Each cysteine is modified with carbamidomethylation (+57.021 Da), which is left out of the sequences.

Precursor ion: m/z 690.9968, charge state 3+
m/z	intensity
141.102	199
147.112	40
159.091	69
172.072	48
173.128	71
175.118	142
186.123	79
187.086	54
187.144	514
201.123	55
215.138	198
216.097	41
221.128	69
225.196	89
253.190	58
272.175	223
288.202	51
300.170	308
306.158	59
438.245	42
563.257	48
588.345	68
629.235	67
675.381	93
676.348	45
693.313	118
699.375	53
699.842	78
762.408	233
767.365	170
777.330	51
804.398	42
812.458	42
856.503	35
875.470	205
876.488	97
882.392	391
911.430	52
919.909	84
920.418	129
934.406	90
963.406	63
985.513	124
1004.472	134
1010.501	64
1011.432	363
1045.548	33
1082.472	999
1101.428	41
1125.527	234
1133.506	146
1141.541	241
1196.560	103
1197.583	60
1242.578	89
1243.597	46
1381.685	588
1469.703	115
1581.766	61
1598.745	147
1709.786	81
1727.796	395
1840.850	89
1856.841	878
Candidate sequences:
1. TLEEEAK[Formyl]THEAQIQEMR (prob. 90%)
PTMs: formylation on K7
Formula: C85H139N25O33S
Theoretical neutral mass: 2069.9688 Da
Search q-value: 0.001
Fragment annotation:
- y1, 175.118
- y2, 306.158
- y4, 563.257
- y5, 676.348
- y6, 804.398
- y8, 1004.472
- y9, 1141.541
- y10, 1242.578
- y11++, 699.842
- y12, 1469.703
- y13, 1598.745
- y14, 1727.796
- y15, 1856.841
- b2, 215.138
- b10, 1196.560
- y14-H2O, 1709.786
- y15-H2O++, 919.909
- y15-NH3++, 920.418
- a2, 187.144

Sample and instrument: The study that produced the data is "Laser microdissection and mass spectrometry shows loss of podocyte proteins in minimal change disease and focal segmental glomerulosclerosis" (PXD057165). The sample material stems from Homo sapiens. Sample details: material: kidney glomeruli (laser-microdissected, FFPE biopsy); clinical group: membranous nephropathy. Proteins were cut into peptides with trypsin. The mass spectrometer was Q Exactive.